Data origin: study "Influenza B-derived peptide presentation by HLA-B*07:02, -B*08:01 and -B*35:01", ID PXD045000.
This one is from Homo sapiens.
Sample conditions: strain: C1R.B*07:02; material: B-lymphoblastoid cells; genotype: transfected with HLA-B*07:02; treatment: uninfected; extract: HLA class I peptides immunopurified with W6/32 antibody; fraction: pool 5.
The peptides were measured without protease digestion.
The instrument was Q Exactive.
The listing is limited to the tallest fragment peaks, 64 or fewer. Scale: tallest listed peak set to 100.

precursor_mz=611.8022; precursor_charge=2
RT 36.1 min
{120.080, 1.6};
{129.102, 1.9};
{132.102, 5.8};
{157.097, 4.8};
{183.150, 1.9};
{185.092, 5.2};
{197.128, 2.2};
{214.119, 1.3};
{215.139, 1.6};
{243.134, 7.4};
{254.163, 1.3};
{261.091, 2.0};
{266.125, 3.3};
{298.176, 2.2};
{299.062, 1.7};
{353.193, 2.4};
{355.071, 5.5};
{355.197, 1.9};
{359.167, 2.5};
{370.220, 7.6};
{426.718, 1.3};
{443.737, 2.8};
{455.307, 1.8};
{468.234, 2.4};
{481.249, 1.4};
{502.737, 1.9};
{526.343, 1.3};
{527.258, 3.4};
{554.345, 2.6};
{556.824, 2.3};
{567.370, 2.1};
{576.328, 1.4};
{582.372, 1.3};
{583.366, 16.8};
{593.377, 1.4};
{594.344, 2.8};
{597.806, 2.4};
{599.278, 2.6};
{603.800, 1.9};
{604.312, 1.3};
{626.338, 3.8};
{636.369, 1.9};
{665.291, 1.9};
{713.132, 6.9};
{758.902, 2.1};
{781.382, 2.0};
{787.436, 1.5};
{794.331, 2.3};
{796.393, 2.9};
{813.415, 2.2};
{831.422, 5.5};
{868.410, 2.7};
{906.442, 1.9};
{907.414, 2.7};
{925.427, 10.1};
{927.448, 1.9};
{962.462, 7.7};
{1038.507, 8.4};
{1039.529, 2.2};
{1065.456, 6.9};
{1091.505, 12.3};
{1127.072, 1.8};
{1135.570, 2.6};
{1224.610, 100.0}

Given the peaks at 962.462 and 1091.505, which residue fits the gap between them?
Gap 129.043: glutamate (E), residue mass 129.043.

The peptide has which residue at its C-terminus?
L/I, that is, leucine or isoleucine.

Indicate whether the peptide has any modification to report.
No, there is none to report.

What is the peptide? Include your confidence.
  SPLGSKSSSMEL	99%

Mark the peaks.
y(1) 132.10 | y(7) 781.38 | y(8) 868.41 | y(9) 925.43 | y(10) 1038.51 | y(11) 1135.57 | b(2) 185.09 | b(3) 298.18 | b(4) 355.20 | b(9) 831.42 | b(10) 962.46 | b(11) 1091.51 | y(2)-H2O 243.13 | y(9)-H2O 907.41 | b(9)-H2O 813.42 | a(2) 157.10